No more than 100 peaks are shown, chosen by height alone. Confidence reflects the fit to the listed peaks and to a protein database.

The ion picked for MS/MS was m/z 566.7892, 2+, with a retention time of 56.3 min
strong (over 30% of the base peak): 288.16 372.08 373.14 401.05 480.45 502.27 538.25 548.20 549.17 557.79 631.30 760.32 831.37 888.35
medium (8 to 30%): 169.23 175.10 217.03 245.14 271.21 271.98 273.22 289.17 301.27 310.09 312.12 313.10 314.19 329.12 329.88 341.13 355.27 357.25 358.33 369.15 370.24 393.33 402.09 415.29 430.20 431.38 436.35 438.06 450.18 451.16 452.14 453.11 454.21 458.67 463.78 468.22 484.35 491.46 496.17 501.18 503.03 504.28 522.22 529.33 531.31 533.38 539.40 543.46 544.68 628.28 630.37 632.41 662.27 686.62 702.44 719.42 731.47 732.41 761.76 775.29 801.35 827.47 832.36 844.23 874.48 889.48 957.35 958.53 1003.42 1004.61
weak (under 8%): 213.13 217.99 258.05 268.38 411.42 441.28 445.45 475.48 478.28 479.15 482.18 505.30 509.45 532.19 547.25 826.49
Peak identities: 502.27 [y4+], 760.32 [y6+], 631.30 [y5+], 538.25 [y9++], 831.37 [y7+], 288.16 [y2+], 401.05 [y3+], 480.45 [y8++], 372.08 [b4+], 175.10 [y1+], 501.18 [b5+], 844.23 [b8+], 632.41 [y5+ M+1], 957.35 [b9+], 832.36 [y7+ M+1], 402.09 [y3+ M+1]
Rank 1: GDQAEETILR selected as M+1 - 0.90; else IMSEEGLTPR - 0.05
The fragments do not clearly separate these candidates.
Formula: C46H78N14O19
Intensity explained: 30%
Bonds covered: 9 of 9

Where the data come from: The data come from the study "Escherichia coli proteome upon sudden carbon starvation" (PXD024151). Organism: Escherichia coli. For digestion, trypsin was used. Fragmentation: CID; instrument: LTQ Orbitrap Elite. The fragment scans are low resolution (about ±0.5 m/z).